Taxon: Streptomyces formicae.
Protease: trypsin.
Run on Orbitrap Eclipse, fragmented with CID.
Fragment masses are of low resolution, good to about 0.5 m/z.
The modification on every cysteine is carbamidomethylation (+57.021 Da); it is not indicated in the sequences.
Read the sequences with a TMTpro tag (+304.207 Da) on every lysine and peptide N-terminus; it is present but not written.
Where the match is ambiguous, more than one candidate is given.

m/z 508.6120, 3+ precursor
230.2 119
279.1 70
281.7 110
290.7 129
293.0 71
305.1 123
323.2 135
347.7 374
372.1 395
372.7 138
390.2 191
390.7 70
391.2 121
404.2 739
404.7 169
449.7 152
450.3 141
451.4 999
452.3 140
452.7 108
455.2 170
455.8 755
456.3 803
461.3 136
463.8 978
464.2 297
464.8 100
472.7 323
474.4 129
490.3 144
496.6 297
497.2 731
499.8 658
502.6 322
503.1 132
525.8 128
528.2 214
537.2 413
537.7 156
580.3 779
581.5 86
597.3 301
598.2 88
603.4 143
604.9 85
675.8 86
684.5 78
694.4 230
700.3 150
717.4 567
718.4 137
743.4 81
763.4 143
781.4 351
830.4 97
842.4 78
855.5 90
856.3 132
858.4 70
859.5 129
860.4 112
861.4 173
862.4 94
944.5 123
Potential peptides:
1. EYPSYEK 98%
Molecular formula: C58[13C]14H108N10[15N]4O21 | Precursor mass error: -1.5 ppm | Explained intensity: 31% | Backbone bonds with an ion: 5 of 6 | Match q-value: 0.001 | From protein: ABC transporter (Iron.B12.siderophore.hemin), periplasmic substrate-binding component (KY5_3052c, A0A291Q8E2) | Protein positions: 108-114 | Species: Streptomyces formicae | Neutral mass: 1522.814 Da | Stretches of unproven order: E1-Y2
Annotation: y2^2 (290.7) | y1 (451.4) | y1 M+1 (452.3) | b5^2 (472.7) | prec-18^3 (502.6) | b6-18^2 (528.2) | b6^2 (537.2) | y2 (580.3) | y2 M+1 (581.5) | b2 (597.3) | b2 M+1 (598.2) | b3 (694.4) | y3 (743.4) | b4-18 (763.4) | b4 (781.4) | y4 (830.4) | b5 (944.5)